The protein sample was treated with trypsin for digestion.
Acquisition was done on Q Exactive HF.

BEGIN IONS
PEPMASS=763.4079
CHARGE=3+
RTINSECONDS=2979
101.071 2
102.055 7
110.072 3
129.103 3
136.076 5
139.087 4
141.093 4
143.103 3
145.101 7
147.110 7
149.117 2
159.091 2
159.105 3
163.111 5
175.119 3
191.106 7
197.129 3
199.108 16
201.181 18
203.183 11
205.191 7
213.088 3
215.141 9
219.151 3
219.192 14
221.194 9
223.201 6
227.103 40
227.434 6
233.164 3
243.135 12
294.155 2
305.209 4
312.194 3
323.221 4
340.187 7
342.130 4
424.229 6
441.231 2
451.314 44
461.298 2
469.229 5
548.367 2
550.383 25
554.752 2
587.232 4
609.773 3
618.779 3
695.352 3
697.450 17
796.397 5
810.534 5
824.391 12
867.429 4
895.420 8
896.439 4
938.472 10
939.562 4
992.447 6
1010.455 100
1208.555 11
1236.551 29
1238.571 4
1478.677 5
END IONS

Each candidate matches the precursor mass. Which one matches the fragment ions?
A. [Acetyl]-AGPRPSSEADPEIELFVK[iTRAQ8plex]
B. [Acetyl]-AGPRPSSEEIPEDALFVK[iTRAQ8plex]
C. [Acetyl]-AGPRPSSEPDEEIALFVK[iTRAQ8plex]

Answer: A ([Acetyl]-AGPRPSSEADPEIELFVK[iTRAQ8plex]). Count of matched b and y ions: 13 for A, 9 for B and 9 for C.

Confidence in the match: secure
Annotation:
Imm-E	102.055
int PE-CO	199.108
int DP	213.088
int EI-CO	215.141
int PE	227.103
int EI	243.135
int PEI	340.187
int DPE	342.130
b4	424.229
y1	451.314
y5-H2O^2	461.298
int PEIE	469.229
y2	550.383
int PSSEAD	587.232
b12-H2O^2	609.773
b12^2	618.779
b7	695.352
y3	697.450
b15^2	796.397
y4	810.534
b8	824.391
a9	867.429
b9	895.420
b10-H2O	992.447
b10	1010.455
a12	1208.555
b12	1236.551
b14	1478.677